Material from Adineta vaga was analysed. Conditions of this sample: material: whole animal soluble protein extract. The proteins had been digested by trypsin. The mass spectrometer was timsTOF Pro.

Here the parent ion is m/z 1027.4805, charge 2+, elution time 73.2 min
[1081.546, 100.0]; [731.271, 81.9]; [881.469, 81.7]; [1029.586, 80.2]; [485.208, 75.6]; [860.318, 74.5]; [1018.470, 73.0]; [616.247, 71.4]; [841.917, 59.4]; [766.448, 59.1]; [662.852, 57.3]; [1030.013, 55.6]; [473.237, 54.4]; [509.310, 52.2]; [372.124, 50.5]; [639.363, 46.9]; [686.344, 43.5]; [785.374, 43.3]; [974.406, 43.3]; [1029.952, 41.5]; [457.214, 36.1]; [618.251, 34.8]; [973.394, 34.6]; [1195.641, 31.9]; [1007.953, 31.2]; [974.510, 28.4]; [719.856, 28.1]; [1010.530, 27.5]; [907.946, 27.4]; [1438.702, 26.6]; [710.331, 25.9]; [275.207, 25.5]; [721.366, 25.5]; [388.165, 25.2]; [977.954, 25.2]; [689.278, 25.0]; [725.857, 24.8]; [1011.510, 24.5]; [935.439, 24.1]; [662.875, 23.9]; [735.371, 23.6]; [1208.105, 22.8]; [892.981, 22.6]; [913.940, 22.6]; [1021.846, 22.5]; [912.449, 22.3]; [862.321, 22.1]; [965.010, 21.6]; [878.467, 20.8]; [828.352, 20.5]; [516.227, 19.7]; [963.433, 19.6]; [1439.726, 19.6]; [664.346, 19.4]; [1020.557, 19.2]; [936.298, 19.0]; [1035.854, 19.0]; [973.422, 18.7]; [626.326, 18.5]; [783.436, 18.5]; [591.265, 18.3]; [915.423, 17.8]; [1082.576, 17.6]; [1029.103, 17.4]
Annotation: 275.207 is y2, 509.310 is y4, 766.448 is y6, 881.469 is y7, 1010.530 is y8, 1081.546 is y9, 1438.702 is y12, 719.856 is y12 2+, 785.374 is y13 2+, 841.917 is y14 2+, 372.124 is b3, 485.208 is b4, 616.247 is b5, 731.271 is b6, 860.318 is b7, 973.394 is b8, 457.214 is a4, 1018.470 is precursor-H2O 2+
Assignment: C(+39.99)VELMDEIAEDKESFKK
Chance of being right: 70%
Other candidates: none in contention
Observed mass: 2052.946 Da